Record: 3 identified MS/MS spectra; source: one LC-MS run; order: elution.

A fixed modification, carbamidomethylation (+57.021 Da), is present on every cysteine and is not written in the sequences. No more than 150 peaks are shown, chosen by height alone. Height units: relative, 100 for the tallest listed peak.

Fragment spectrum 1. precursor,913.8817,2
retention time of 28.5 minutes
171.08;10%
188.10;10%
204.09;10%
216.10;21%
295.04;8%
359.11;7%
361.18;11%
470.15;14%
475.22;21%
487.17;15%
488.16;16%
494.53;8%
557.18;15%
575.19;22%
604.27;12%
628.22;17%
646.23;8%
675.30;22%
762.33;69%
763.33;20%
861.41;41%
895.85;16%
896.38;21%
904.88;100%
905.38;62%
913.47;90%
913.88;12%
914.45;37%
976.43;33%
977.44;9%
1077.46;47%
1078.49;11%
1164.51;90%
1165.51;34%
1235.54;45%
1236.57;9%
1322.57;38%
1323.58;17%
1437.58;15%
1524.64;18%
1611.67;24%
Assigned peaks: y3 361.18, y4 475.22, y5 604.27, y6 675.30, y7 762.33, y8 861.41, y9 976.43, y10 1077.46, y11 1164.51, y12 1235.54, y13 1322.57, y14 1437.58, y15 1524.64, y16 1611.67, b2 216.10, b5-H2O 487.17, b5-NH3 488.16, b6-NH3 575.19, b7-NH3 646.23, a2 188.10, precursor-H2O²⁺ 904.88, precursor²⁺ 913.88, y7 M+1 763.33, precursor-H2O²⁺ M+1 905.38, y9 M+1 977.44, y11 M+1 1165.51, y13 M+1 1323.58
Best candidate: QSSSDSASTDVSAENGER (confidence 99%)

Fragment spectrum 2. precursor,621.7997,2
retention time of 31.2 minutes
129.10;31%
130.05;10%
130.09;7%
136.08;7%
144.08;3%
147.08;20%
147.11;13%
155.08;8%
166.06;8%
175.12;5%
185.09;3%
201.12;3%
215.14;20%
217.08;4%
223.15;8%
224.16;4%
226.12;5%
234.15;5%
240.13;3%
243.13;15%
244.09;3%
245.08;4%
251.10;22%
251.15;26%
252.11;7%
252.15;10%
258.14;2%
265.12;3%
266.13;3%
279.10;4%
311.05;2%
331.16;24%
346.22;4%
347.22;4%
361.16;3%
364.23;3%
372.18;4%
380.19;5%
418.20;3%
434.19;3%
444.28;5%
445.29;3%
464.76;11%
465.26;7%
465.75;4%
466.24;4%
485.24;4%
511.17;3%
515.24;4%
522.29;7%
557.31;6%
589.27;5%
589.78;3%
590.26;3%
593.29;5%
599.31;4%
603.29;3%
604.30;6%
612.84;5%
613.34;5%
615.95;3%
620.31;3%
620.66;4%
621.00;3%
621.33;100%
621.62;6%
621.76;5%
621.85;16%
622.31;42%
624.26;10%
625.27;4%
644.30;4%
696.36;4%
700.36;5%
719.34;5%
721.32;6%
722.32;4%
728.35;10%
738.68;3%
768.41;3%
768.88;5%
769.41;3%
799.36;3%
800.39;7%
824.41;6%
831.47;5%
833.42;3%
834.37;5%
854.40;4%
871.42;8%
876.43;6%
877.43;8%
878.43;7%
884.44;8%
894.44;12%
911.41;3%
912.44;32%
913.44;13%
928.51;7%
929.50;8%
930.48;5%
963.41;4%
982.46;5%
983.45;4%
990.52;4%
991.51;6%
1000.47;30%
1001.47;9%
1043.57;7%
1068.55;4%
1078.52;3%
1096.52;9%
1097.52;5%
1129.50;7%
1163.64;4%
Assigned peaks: y1 147.08, y3 331.16, y4 418.20, y5 515.24, y7 800.39, y8 871.42, y9 1000.47, y10 1129.50, b2 243.13, b3 372.18, b5 599.31, b6 728.35, b8 912.44, b10 1096.52, y1-NH3 130.05, y2-NH3 217.08, y8-NH3 854.40, y9-H2O 982.46, b8-H2O 894.44, b10-H2O 1078.52, a2 215.14, a6 700.36, a8 884.44, b8 M+1 913.44, y9 M+1 1001.47
Best candidate: LEEAREPSPSQ (confidence 99%)

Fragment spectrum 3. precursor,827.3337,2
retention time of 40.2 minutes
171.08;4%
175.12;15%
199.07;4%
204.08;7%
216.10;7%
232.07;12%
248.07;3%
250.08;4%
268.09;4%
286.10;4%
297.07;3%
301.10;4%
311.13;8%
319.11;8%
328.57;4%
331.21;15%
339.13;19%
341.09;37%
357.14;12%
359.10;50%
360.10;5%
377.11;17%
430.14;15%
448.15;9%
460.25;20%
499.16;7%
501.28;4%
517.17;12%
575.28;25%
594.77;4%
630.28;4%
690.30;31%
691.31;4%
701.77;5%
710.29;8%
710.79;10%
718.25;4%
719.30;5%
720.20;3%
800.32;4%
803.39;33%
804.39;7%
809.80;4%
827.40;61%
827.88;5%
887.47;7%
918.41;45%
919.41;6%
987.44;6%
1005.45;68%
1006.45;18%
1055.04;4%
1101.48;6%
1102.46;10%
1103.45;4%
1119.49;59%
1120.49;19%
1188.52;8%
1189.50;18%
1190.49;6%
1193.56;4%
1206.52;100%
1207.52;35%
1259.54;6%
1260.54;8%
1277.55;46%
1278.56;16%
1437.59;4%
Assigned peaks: y1 175.12, y3 331.21, y4 460.25, y5 575.28, y6 690.30, y7 803.39, y8 918.41, y9 1005.45, y10 1119.49, y11 1206.52, y12 1277.55, y13 1437.59, y13²⁺ 719.30, b3 377.11, b4 448.15, y9-H2O 987.44, y10-H2O 1101.48, y10-NH3 1102.46, y11-NH3 1189.50, y12-H2O 1259.54, y12-NH3 1260.54, y12-H2O²⁺ 630.28, y13-H2O²⁺ 710.29, y13-NH3²⁺ 710.79, b2-H2O 199.07, b3-H2O 359.10, b4-H2O 430.14, b5-H2O 517.17, internal-CA-CO 204.08, internal-CA 232.07, internal-SC 248.07, internal-SCA-H2O 301.10, internal-SCA 319.11, internal-DDE 360.10, y7 M+1 804.39, y8 M+1 919.41, y9 M+1 1006.45, y10 M+1 1120.49, y11-NH3 M+1 1190.49, y11 M+1 1207.52, y12 M+1 1278.56
Best candidate: ESCASNSDLDDEGVR (confidence 99%)

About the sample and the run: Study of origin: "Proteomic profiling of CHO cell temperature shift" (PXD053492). Taxon: Cricetulus griseus. The proteins had been digested by trypsin. The measurements used Orbitrap Eclipse as the mass spectrometer and HCD for fragmentation.